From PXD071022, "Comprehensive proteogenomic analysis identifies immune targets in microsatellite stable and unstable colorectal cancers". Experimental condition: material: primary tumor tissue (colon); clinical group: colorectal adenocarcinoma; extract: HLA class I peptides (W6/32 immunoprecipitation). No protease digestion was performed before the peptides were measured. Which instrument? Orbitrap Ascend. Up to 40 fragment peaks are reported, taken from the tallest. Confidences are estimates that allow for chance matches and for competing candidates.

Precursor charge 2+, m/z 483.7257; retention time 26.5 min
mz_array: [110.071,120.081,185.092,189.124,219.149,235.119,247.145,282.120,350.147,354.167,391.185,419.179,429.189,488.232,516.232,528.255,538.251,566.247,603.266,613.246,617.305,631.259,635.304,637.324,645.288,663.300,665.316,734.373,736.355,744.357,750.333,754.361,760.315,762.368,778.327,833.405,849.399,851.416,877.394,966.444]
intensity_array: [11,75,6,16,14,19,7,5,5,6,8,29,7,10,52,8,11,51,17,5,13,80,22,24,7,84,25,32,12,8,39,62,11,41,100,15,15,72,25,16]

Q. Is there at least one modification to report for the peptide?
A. No.

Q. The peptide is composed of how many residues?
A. 9 residues long.

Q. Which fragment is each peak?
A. 189.124 y2, 617.305 y6, 754.361 y7, 851.416 y8, 350.147 b3, 631.259 b6, 778.327 b7, 877.394 b8, 736.355 y7-H2O, 833.405 y8-H2O, 613.246 b6-H2O, 760.315 b7-H2O, 185.092 a2, 603.266 a6, 750.333 a7, 849.399 a8, 966.444 p, 219.149 int FV-CO, 235.119 int PH, 247.145 int FV, 282.120 int HSG, 419.179 int HSGH, 429.189 int SGHF, 516.232 int PHSGH, 663.300 int PHSGHF, 110.071 immonium H, 120.081 immonium F

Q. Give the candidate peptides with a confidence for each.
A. DPHSGHFVA
Posterior probability: 99%

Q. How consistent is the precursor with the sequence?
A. Theory gives m/z 483.7250; the error is then +1.4 ppm.

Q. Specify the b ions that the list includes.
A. b3, b6, b7 and b8.